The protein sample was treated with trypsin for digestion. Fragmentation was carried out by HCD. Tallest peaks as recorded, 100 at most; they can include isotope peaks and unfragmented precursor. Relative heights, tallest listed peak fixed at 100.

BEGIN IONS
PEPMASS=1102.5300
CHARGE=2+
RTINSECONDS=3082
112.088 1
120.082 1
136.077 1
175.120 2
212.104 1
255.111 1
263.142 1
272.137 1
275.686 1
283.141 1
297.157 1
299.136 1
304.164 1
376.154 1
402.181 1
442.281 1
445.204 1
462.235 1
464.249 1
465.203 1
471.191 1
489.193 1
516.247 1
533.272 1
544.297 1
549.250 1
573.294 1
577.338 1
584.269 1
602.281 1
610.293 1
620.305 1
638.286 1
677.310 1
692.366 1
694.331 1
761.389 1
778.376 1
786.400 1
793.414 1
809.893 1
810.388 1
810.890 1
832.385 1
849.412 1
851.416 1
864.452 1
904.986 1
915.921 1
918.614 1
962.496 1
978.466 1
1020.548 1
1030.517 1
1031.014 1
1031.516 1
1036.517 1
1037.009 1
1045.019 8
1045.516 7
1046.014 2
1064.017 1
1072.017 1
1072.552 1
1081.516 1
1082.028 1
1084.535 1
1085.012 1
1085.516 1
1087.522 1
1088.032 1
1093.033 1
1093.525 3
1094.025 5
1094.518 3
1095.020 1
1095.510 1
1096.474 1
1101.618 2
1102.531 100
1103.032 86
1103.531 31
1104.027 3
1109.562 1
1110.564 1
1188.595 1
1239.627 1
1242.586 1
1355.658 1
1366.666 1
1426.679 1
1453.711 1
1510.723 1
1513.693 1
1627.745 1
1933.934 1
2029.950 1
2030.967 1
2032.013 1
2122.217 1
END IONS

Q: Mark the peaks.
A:
175.120	y_1 +R
304.164	y_2 +E
462.235	y_4 +SA
533.272	y_5 +A
620.305	y_6 +S
778.376	y_8 +SA
849.412	y_9 +A
962.496	y_10 +L
1109.562	y_11 +F
1366.666	y_13 +QE
1453.711	y_14 +S
1510.723	y_15 +G
1045.019	y_19²⁺
272.137	b_2 +DR
694.331	b_5 +FFQ
1355.658	b_11
1426.679	b_12 +A
2029.950	b_19
445.204	y_4-NH3
516.247	y_5-NH3
832.385	y_9-NH3
255.111	b_2-NH3
402.181	b_3-NH3
549.250	b_4-NH3
677.310	b_5-NH3
1093.525	prec-H2O²⁺
1094.025	prec-NH3²⁺
1102.531	prec²⁺
112.088	immonium R-NH3
120.082	immonium F
1045.516	y_19²⁺ M+1
1046.014	y_19²⁺ M+2
1094.518	prec-NH3²⁺ M+1
1095.020	prec-NH3²⁺ M+2
1103.032	prec²⁺ M+1
1103.531	prec²⁺ M+2
1104.027	prec²⁺ M+3
1110.564	y_11 M+1
2030.967	b_19 M+1

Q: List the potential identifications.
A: DRFFQGSQEFLASASASAER
Confidence: very strong, 99%

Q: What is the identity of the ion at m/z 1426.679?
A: That peak, m/z 1426.679, is b_12: the first 12 residues (DRFFQGSQEFLA), charge 1+.

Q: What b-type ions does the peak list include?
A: b2, b5, b11, b12 and b19.